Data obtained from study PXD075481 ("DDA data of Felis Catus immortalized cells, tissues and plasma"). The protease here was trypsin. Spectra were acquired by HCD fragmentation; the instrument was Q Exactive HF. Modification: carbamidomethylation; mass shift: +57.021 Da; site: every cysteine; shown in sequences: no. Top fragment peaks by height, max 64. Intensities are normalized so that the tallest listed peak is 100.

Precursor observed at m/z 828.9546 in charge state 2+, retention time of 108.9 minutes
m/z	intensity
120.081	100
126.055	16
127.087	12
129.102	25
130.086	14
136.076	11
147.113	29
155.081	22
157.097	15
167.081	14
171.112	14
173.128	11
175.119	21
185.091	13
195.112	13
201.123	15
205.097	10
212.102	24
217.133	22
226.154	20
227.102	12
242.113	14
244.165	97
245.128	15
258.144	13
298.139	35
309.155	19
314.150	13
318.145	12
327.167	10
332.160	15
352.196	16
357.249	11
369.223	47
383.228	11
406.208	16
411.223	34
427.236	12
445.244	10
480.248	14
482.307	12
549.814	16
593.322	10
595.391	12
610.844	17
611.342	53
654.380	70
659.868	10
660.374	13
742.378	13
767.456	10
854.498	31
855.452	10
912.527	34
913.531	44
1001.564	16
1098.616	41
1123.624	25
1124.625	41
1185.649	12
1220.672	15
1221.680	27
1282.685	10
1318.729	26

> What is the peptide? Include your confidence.
IGFGPSPFSLPEALPK (99%)

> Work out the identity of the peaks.
120.081 (imm F), 129.102 (y1-H2O+), 130.086 (y1-NH3+), 147.113 (y1+), 171.112 (b2+), 226.154 (y2-H2O+), 242.113 (int GPS), 244.165 (y2+), 298.139 (int PEA), 314.150 (int SPF-H2O), 332.160 (int SPF), 357.249 (y3+), 411.223 (int LPEA), 445.244 (int PFSL), 549.814 (y10++), 593.322 (y11++), 654.380 (y6+), 854.498 (y8+), 1001.564 (y9+), 1098.616 (y10+), 1185.649 (y11+)
Probably mixed in: FSTSGLSISGLNPPPNPGYLLPPR, charge 3, m/z 827.77; its peaks: 175.119 (y1+), 369.223 (y3+), 482.307 (y4+), 595.391 (y5+), 912.527 (y8+), 1123.624 (y10+), 1220.672 (y11+)